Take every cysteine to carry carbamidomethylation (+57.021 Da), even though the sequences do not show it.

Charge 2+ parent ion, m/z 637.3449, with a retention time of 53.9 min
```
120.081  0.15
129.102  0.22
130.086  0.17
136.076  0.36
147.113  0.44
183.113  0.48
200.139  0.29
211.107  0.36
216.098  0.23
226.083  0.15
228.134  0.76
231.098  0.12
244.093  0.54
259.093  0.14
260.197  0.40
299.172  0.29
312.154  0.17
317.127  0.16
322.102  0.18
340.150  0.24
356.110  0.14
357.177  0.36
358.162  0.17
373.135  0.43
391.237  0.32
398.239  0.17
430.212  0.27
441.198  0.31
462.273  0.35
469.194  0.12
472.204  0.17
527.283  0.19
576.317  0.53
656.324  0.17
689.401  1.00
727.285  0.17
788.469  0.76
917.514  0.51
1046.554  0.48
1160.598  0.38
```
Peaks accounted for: 147.113 (y1) | 260.197 (y2) | 391.237 (y3) | 462.273 (y4) | 576.317 (y5) | 689.401 (y6) | 788.469 (y7) | 917.514 (y8) | 1046.554 (y9) | 1160.598 (y10) | 228.134 (b2) | 357.177 (b3) | 129.102 (y1-18) | 130.086 (y1-17) | 211.107 (b2-17) | 340.150 (b3-17) | 469.194 (b4-17) | 200.139 (a2) | 216.098 (internal NE-28) | 226.083 (internal NE-18) | 231.098 (internal EE-28) | 244.093 (internal NE) | 259.093 (internal EE) | 299.172 (internal LNA) | 317.127 (internal NAM) | 358.162 (internal EEV) | 373.135 (internal NEE) | 398.239 (internal VLNA) | 430.212 (internal LNAM) | 472.204 (internal NEEV)
Top hit: INEEVLNAMLK
Match confidence: 99%
Modifications: none; Elemental formula: C55H96N14O18S; Calculated monoisotopic mass: 1272.6748 Da; Taxon: Homo sapiens; Neutral mass: 1272.675 Da

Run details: Source organism: Homo sapiens. Recorded for this sample: clinical group: histologically normal; time: adult; material: monocytes; extract: basic reversed-phase peptide fractionation; method: basic reversed-phase fractionation, LTQ Orbitrap Elite; fraction: 19. Fragmentation used: HCD.